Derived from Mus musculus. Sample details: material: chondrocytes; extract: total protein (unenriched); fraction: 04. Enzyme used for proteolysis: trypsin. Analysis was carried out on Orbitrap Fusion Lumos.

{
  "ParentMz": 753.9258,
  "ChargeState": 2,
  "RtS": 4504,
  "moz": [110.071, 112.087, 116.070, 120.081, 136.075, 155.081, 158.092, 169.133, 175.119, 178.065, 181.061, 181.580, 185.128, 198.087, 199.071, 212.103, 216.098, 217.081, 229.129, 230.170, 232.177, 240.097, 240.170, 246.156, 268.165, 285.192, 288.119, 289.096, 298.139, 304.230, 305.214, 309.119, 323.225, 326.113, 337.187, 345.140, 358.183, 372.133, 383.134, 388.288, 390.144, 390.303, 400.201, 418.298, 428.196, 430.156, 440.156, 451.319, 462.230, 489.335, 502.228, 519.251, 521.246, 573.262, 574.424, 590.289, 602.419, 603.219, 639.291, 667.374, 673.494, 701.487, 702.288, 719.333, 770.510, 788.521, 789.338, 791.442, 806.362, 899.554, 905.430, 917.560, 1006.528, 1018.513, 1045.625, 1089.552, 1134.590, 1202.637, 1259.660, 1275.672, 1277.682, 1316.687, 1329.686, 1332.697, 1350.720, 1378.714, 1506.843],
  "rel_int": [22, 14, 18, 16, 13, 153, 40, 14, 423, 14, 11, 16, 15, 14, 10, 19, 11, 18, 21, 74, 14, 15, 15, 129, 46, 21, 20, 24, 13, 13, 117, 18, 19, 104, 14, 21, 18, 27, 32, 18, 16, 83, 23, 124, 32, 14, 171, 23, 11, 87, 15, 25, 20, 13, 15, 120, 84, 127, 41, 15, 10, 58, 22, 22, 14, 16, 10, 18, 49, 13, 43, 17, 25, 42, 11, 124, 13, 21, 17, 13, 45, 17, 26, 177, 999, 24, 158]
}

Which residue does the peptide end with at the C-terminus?
Arginine, i.e. R.

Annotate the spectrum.
ion	m/z
immonium R-NH3	112.087
y1-NH3	158.092
y1	175.119
int AGS-H2O	198.087
int AGS	216.098
y2-NH3	229.129
y2	246.156
int SEA	288.119
whole tag	305.214
int SEAG	345.140
a1	390.303
b1	418.298
y4	462.230
b2	489.335
y5-NH3	502.228
y5	519.251
y6-NH3	573.262
a3	574.424
y6	590.289
b3	602.419
a4	673.494
b4	701.487
y7	719.333
b5-H2O	770.510
b5	788.521
y8-NH3	789.338
y8	806.362
b6-H2O	899.554
y9	905.430
b6	917.560
y10	1018.513
b8	1045.625
y11	1089.552
prec	1506.843

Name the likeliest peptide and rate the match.
[+304.2071]-IALVSEAGSEAR
Confidence: 99%

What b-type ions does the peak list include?
b1, b2, b3, b4, b5, b6 and b8.

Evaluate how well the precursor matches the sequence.
Against the calculated m/z of 753.9260, the error is -0.2 ppm.